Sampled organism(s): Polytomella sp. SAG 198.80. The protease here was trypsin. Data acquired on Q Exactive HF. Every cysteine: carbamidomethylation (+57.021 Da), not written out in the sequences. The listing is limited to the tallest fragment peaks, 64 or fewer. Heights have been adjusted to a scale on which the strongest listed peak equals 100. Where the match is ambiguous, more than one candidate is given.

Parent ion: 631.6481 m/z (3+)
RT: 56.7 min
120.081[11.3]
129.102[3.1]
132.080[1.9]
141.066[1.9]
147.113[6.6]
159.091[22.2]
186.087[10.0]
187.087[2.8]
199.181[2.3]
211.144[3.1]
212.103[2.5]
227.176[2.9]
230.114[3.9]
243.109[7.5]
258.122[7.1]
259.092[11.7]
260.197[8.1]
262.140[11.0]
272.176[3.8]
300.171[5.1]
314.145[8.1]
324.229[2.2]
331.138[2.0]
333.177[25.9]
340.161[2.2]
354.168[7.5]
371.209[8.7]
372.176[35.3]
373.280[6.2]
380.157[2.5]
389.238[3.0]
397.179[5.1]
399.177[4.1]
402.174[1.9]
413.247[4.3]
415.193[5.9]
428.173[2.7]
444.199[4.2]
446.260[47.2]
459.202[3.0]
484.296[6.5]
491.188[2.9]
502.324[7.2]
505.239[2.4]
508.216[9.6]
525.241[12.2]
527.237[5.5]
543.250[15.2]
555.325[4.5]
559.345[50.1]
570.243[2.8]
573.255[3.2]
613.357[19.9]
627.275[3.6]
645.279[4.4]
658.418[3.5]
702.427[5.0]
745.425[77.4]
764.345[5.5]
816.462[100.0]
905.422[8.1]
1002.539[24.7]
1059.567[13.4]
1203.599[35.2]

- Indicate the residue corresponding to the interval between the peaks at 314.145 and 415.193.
  For a gap of 101.048, the match is threonine (T), with residue mass 101.048.

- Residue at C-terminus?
  K (lysine).

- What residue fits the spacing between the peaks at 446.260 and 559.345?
  Gap: 113.085 | Match: leucine or isoleucine (L/I) | Residue mass: 113.084

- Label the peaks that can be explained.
  147.11 -> y1 +K, 262.14 -> y2 +D, 333.18 -> y3 +A, 446.26 -> y4 +L, 559.35 -> y5 +L, 745.43 -> y6 +W, 816.46 -> y7 +A, 1002.54 -> y8 +W, 1059.57 -> y9 +G, 186.09 -> b2 +NA, 243.11 -> b3 +G, 314.15 -> b4 +A, 415.19 -> b5 +T, 543.25 -> b6 +Q, 129.10 -> y1-18, 397.18 -> b5-18, 525.24 -> b6-18, 199.18 -> int(LL-28), 212.10 -> int(TQ-18), 227.18 -> int(LL), 230.11 -> int(TQ), 258.12 -> int(WA), 272.18 -> int(WL-28), 300.17 -> int(WL), 331.14 -> int(SGW), 371.21 -> int(AWL), 402.17 -> int(SGWA), 120.08 -> F immonium, 159.09 -> W immonium

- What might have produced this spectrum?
  NAGATQFGSGWAWLLADK (prob. 0.99)

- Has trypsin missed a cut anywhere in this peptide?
  No missed sites.

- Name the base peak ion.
  The peak at m/z 816.462 comes from y7, that is, the last 7 residues (AWLLADK), charge 1+.

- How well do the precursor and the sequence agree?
  Theoretical m/z = 631.6478, thus error = +0.4 ppm.

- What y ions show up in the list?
  y1, y2, y3, y4, y5, y6, y7, y8 and y9.